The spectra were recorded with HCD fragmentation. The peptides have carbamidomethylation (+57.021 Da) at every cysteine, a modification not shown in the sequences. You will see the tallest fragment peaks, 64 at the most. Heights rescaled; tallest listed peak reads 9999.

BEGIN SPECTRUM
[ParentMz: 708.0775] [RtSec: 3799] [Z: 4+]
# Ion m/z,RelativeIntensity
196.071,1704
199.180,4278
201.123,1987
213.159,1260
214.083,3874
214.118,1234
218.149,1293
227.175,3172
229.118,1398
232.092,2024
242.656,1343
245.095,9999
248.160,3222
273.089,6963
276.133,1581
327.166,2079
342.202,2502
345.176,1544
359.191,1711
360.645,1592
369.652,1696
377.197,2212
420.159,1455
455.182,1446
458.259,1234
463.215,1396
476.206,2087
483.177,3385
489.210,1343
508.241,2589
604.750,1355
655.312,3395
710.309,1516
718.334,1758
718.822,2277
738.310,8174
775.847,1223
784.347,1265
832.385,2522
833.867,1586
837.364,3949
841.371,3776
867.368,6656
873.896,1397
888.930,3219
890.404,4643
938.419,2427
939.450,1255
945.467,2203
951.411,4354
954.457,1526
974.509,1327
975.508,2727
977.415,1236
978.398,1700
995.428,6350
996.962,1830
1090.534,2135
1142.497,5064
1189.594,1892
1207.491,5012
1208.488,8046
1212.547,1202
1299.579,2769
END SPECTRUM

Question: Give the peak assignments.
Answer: 248.160 y2 +TK | 377.197 y3 +E | 508.241 y4 +M | 655.312 y5 +F | 784.347 y6 +E | 841.371 y7 +G | 954.457 y8 +L | 1212.547 y10 +EE | 1299.579 y11 +S | 718.822 y12^2 +H | 833.867 y14^2 +TE | 890.404 y15^2 +L | 996.962 y17^2 +NV | 483.177 b4 | 738.310 b7 +PSA | 369.652 b7^2 | 837.364 b8 +V | 951.411 b9 +N | 476.206 b9^2 | 873.896 b16^2 | 938.419 b17^2 +E | 359.191 y3-18 | 710.309 y12-17^2 | 360.645 b7-18^2 | 455.182 a4

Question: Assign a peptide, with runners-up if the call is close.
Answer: CANHPSAVNVLTEHSEELGEFMETK (99%)